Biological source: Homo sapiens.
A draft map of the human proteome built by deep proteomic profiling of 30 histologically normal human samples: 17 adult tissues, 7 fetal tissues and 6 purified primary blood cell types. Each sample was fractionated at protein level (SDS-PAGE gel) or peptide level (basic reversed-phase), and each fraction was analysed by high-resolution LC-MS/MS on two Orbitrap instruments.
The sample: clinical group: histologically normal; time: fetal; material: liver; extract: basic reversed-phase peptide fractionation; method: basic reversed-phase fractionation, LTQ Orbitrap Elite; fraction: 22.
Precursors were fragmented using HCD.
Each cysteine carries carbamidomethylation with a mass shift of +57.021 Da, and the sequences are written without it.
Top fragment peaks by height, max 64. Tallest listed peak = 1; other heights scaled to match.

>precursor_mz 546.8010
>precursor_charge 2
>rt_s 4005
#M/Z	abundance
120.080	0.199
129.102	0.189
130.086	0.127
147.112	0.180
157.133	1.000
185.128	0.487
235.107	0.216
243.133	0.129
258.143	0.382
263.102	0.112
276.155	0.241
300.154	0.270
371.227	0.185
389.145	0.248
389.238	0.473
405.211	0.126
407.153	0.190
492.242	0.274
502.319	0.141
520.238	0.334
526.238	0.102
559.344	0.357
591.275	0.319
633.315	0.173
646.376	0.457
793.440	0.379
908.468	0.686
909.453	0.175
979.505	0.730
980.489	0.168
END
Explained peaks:
157.13 a2
979.51 y9
908.47 y8
185.13 b2
389.24 y3
646.38 y6
258.14 y2-H2O
793.44 y7
559.34 y5
591.28 b6
300.15 b3
276.16 y2
235.11 int(FS)
120.08 Imm-F
407.15 int(DFSG)
129.10 y1-H2O
371.23 y3-H2O
147.11 y1
502.32 y4
243.13 int(LE)
130.09 y1-NH3
405.21 int(FSGL)
263.10 int(DF)
Top candidate: IADFSGLLEK (very high)
Modifications: none
Chemical formula: C50H81N11O16
Monoisotopic mass: 1091.5863 Da
Explained intensity: 84%
Backbone bonds with an ion: 9 of 9
Protein: Alpha-fetoprotein (AFP, P02771)
Residues: 572-581
Taxon: Homo sapiens
Order taken from the database: none